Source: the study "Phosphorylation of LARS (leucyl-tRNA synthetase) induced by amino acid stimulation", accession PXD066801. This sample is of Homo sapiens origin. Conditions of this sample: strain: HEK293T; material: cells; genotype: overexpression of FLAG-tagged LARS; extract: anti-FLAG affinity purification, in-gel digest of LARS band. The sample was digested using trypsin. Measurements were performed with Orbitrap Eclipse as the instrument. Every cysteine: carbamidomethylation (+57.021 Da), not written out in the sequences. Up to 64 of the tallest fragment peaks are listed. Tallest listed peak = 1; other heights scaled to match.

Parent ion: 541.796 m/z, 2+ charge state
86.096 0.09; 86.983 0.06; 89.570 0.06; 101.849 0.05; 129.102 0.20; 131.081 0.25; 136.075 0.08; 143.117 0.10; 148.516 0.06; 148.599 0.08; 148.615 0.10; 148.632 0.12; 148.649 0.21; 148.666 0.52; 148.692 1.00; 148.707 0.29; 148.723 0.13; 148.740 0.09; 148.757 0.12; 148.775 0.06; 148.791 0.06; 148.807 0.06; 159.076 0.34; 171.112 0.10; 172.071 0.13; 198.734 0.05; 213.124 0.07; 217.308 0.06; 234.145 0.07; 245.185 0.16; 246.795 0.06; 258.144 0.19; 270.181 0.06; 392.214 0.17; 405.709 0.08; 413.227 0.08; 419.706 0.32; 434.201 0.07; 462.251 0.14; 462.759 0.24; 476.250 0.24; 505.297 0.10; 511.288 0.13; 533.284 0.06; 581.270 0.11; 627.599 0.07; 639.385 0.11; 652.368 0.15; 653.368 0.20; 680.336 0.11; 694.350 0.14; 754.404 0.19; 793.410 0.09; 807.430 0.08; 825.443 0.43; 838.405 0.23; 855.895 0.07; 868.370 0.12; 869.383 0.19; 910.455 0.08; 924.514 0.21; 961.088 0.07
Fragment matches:
245.19 → y2
511.29 → y4
639.39 → y5
754.40 → y6
825.44 → y7
413.23 → y7++
924.51 → y8
462.76 → y8++
159.08 → b2
258.14 → b3
838.41 → b8
419.71 → b8++
476.25 → b9++
807.43 → y7-H2O
131.08 → a2
533.28 → precursor-NH3++
86.10 → immonium L/I
Matches:
#1 SAVADKHELL 99%
Mods: none; Elemental formula: C47H79N13O16; Intensity explained: 36%; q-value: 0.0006; Source protein: Eukaryotic translation initiation factor 3 subunit H (EIF3H, O15372); Observed mass: 1081.577 Da; Peptide ends: one end was not made by the enzyme